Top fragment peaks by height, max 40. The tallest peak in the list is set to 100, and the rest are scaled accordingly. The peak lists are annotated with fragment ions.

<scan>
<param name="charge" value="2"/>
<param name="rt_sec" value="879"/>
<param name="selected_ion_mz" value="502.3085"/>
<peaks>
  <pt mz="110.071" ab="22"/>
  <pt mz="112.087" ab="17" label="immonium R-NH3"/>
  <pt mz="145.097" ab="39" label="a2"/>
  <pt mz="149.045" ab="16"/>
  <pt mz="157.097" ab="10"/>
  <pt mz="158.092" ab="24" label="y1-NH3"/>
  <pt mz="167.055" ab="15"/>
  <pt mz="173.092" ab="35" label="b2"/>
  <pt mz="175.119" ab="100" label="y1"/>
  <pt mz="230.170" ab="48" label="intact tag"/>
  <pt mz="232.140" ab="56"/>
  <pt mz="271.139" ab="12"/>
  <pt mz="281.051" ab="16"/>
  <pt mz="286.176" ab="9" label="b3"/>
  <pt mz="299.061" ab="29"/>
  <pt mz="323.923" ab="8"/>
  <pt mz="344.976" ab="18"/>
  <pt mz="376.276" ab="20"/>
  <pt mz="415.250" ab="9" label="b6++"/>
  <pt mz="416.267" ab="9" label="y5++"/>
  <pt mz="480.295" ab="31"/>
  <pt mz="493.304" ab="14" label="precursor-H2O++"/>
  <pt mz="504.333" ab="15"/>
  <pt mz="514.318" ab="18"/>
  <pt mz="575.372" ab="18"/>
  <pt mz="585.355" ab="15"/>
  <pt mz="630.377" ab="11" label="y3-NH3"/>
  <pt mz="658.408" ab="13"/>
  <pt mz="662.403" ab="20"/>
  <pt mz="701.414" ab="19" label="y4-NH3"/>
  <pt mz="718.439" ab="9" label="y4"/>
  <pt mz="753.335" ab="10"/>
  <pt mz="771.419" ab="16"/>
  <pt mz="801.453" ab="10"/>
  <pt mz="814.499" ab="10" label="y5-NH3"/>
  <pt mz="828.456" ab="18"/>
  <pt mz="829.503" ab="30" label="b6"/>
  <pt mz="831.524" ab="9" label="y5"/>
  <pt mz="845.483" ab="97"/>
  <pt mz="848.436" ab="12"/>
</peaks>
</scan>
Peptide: TALAK(tmt)DR
Conf.: medium
Alternative assignments: nothing close

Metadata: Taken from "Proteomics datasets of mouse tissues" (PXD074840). The biological material was derived from Mus musculus. Experimental condition: strain: C57BL/6N; sex: male and female mixed in TMT set. The digestion used trypsin. The instrument in this experiment was Orbitrap Exploris 240; ions were fragmented by HCD.